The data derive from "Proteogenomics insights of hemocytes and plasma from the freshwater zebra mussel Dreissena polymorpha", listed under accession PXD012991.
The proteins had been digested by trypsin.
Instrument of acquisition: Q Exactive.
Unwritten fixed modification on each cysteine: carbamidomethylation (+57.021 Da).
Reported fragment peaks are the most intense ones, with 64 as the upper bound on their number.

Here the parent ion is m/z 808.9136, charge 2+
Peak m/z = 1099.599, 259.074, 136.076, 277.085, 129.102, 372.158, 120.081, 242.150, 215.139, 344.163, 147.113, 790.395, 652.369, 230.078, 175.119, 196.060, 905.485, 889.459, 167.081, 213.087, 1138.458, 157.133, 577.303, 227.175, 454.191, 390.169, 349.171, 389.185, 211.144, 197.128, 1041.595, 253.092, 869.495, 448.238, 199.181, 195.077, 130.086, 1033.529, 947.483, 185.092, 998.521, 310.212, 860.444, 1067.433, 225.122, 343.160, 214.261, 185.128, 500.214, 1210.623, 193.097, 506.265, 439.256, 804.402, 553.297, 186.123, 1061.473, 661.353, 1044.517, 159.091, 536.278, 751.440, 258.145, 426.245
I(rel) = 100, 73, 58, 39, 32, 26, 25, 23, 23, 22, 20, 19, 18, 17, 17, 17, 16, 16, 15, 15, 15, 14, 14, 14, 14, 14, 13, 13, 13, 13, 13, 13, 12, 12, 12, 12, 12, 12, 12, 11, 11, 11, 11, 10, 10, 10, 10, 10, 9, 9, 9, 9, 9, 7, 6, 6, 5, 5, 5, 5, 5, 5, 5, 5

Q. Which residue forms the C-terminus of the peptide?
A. Lysine [K].

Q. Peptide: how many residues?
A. Peptide length = 14 residues.

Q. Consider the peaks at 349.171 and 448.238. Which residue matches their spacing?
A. Gap 99.067: valine (V), residue mass 99.068.

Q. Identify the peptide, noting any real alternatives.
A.
* EM(ox)LQPLVENVVSDK, 0.99

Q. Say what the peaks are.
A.
y1+ 147.11
y3+ 349.17
y4+ 448.24
y6+ 661.35
y7+ 790.40
y8+ 889.46
y10+ 1099.60
b2+ 277.09
b3+ 390.17
y1-H2O+ 129.10
y1-NH3+ 130.09
y11-NH3+ 1210.62
b2-CH4SO+ 213.09
b2-H2O+ 259.07
b3-H2O+ 372.16
b4-H2O+ 500.21
int(PLV) 310.21
int(VEN) 343.16
int(M(ox)LQ) 389.19
int(PLVE) 439.26
int(PLVEN) 553.30
int(PLVENV) 652.37

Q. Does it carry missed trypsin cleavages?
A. Zero missed sites.

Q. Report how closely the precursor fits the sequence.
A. A theoretical m/z of 808.9136 puts the error at 0.0 ppm.